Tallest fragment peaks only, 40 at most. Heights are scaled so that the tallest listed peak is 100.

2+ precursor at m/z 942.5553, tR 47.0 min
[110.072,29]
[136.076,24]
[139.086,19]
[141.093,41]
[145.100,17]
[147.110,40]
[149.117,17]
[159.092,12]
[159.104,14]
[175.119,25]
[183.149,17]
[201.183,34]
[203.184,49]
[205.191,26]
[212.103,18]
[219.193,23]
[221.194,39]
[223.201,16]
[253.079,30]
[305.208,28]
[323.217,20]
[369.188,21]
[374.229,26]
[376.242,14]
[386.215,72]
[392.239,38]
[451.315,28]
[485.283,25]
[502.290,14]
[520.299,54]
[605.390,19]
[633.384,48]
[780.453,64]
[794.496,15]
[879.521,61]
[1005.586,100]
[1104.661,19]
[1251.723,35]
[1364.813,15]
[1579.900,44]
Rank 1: (+304.21)-SQIFVPNPVIVPGGR (0.99)
Mods: an iTRAQ 8-plex tag on the N-terminus
Chemical formula: C80[13C]7H142N23[15N]O22
Calculated monoisotopic mass: 1883.0936 Da
Error: +1.3 ppm
Explained intensity: 51%
Backbone bonds with an ion: 9 of 14
Protein: Trehalase (C7M84_011816, A0A3R7MUE6)
Matched peaks:
  175.119 y1
  212.103 internal PN
  369.188 y4-NH3
  386.215 y4
  392.239 b1
  485.283 y5
  502.290 b2-H2O
  520.299 b2
  605.390 a3
  633.384 b3
  780.453 b4
  794.496 y8
  879.521 b5
  1005.586 y10
  1104.661 y11
  1251.723 y12
  1364.813 y13

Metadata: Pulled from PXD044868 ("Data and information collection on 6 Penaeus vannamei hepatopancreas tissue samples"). Species sampled: Penaeus vannamei. The sample: material: hepatopancreas; treatment: white spot syndrome virus infection; time: 12 h post infection. Proteins were digested with trypsin. Measurements were performed with Q Exactive HF as the instrument.